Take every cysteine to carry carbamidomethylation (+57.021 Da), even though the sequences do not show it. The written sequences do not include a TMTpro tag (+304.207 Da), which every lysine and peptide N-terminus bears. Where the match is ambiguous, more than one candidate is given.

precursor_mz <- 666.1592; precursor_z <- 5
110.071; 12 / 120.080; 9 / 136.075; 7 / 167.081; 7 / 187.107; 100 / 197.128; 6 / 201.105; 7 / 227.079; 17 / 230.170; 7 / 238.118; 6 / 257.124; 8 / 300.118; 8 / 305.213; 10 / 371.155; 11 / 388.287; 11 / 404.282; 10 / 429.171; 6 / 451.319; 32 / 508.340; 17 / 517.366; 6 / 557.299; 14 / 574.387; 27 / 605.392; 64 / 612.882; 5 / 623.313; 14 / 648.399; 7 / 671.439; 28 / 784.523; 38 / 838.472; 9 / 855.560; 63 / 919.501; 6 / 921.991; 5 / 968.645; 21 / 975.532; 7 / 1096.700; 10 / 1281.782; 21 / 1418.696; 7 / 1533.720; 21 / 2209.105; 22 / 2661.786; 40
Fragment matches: {"451.319": "y1", "508.340": "y2", "605.392": "y3", "557.299": "b2", "838.472": "b5", "975.532": "b6", "1418.696": "b11", "1533.720": "b12", "2209.105": "b16", "110.071": "imm. H", "305.213": "tag ion"}
Ranked matches:
#1 HDPLAHAGEADDEGGKLTAPMPGK, 0.90
PTMs: only the fixed ones
Chemical formula: C126[13C]21H235N33[15N]6O45S
Precursor error: +1.5 ppm
Neutral mass: 3325.760 Da

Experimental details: Proteins were digested with trypsin. Spectra were acquired on Orbitrap Exploris 480. Charge deconvolution was applied to those fragments whose charge was readable.